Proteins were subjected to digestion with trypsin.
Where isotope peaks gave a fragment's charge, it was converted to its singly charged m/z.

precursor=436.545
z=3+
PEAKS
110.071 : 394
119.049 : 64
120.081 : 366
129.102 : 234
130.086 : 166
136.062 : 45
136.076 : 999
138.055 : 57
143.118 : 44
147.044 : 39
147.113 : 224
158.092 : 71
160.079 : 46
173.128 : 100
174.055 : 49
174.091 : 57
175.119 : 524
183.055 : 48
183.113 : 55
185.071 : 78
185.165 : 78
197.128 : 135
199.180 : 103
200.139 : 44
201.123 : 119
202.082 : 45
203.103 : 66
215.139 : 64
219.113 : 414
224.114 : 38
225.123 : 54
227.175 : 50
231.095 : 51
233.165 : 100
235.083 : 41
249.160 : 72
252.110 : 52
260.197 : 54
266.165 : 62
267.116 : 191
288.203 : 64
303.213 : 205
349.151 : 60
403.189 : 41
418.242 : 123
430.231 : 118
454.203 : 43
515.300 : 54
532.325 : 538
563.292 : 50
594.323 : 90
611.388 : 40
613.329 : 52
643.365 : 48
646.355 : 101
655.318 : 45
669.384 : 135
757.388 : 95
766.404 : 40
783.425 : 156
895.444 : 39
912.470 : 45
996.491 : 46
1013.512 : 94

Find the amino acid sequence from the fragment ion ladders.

Precursor m/z 436.545 at 3+ works out to 1306.613 Da neutral mass.

The y-ion series, read from the C-terminus, with a start of 19.018 (water plus a proton):
y1 175.119: +156.101 = R
y2 288.203: +113.084 = L/I
y4 532.325: +244.122 = a gap, perhaps F + P, or L/I + M
y5 669.384: +137.059 = H
y6 783.425: +114.041 = N
y7 912.470: +129.045 = E
y8 1013.512: +101.042 = T
MH+ - last y ion: 294.11 = a gap, perhaps F + M(+15.99), or M + Y

The steps fix <294.11>TENH<244.122>LR, where a mass stands for residues that they leave open. Mass does not tell L from I, so L stands for either.

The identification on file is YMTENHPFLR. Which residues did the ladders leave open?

- YM: calculated 294.104, observed 294.11
- PF: calculated 244.121, observed 244.122
The whole peptide comes to 1306.613 Da, against 1306.613 measured.

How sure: near certain
Peaks accounted for: 136.076 imm(Y); 532.325 y4; 175.119 y1; 110.071 imm(H); 120.081 imm(F); 267.116 a2; 783.425 y6; 669.384 y5; 418.242 y3-NH3; 1013.512 y8; 158.092 y1-NH3; 203.103 internal-TE-CO; 288.203 y2; 515.300 y4-NH3; 252.110 internal-NH; 231.095 internal-TE; 996.491 y8-NH3; 912.470 y7; 766.404 y6-NH3; 895.444 y7-NH3; 224.114 internal-NH-CO